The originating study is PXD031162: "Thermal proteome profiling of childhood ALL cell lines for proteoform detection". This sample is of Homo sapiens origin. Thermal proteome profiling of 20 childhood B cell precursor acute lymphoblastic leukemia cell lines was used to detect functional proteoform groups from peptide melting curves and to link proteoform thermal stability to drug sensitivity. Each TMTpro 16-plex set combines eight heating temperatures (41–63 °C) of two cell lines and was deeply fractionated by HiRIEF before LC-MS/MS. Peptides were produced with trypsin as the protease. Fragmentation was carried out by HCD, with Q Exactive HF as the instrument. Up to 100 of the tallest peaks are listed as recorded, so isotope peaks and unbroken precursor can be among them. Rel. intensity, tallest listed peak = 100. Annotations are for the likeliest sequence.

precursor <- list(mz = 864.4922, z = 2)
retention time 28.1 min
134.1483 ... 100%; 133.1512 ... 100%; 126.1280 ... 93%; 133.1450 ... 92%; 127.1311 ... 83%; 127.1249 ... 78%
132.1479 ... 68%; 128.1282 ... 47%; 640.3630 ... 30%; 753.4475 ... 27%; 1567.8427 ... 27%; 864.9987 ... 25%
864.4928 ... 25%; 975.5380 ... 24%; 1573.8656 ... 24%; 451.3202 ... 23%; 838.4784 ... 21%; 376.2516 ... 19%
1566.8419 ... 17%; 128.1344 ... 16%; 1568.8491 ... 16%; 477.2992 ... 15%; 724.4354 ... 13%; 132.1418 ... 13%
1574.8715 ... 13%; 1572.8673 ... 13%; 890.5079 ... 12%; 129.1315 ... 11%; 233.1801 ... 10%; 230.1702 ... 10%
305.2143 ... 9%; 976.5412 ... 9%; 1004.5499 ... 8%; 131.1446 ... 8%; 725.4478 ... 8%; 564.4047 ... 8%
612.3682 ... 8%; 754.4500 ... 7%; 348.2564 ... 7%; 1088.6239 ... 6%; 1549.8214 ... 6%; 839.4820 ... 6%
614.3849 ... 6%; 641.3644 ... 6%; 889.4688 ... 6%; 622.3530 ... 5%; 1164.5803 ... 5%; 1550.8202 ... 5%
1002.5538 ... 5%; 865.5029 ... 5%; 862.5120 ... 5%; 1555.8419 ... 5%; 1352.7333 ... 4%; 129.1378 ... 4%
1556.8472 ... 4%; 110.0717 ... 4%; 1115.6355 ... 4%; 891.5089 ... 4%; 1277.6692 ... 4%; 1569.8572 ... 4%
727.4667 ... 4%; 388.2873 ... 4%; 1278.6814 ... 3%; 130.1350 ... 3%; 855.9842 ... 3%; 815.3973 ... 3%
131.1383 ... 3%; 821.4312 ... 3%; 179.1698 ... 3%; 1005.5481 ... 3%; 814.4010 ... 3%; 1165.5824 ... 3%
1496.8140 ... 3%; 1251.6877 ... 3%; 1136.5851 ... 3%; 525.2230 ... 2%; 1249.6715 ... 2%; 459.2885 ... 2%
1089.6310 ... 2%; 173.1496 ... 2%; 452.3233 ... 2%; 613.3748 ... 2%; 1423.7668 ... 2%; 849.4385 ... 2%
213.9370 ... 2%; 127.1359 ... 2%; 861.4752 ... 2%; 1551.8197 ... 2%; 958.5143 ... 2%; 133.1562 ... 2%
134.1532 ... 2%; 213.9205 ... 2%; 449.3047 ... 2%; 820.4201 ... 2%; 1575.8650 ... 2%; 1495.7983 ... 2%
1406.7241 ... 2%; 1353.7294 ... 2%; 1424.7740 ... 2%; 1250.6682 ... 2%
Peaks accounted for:
110.0717: immonium H
126.1280: tag reporter
127.1249: tag reporter
127.1311: tag reporter
127.1359: tag reporter
128.1282: tag reporter
128.1344: tag reporter
129.1315: tag reporter
129.1378: tag reporter
130.1350: tag reporter
131.1383: tag reporter
131.1446: tag reporter
132.1418: tag reporter
132.1479: tag reporter
133.1450: tag reporter
133.1512: tag reporter
133.1562: tag reporter
134.1483: tag reporter
134.1532: tag reporter
305.2143: whole tag
348.2564: a1
376.2516: b1
449.3047: a2
451.3202: y1
452.3233: y1 iso1
459.2885: b2-H2O
477.2992: b2
525.2230: int. IHNC[Carbamidomethyl]
564.4047: y2
612.3682: a3
613.3748: a3 iso1
622.3530: b3-H2O
640.3630: b3
641.3644: b3 iso1
724.4354: y3
725.4478: a4
753.4475: b4
754.4500: b4 iso1
838.4784: y4
839.4820: y4 iso1
855.9842: precursor-NH3(2+)
862.5120: a5
864.4928: precursor(2+)
864.9987: precursor(2+) iso1
865.5029: precursor(2+) iso2
890.5079: b5
891.5089: b5 iso1
958.5143: y5-NH3
975.5380: y5
976.5412: y5 iso1
1004.5499: b6
1005.5481: b6 iso1
1088.6239: y6
1089.6310: y6 iso1
1136.5851: a7
1164.5803: b7
1165.5824: b7 iso1
1249.6715: a8
1250.6682: a8 iso1
1251.6877: y7
1277.6692: b8
1278.6814: b8 iso1
1352.7333: y8
1353.7294: y8 iso1
Leading candidate: [TMTpro]-ATYIHNC[Carbamidomethyl]LK[TMTpro]
Confidence: firm
PTMs: a TMTpro tag on the N-terminus, carbamidomethylation on C7 and a TMTpro tag on K9; Formula: C65[13C]14H128N16[15N]4O20S; From protein: Vacuolar protein sorting-associated protein VTA1 homolog (VTA1, Q9NP79); Taxon: Homo sapiens
Looks chimeric with: [TMTpro]-STTTGHLIYK[TMTpro]/2 at m/z 865.01, with y2 614.3849, y3 727.4667, b6 889.4688, b7 1002.5538, b8 1115.6355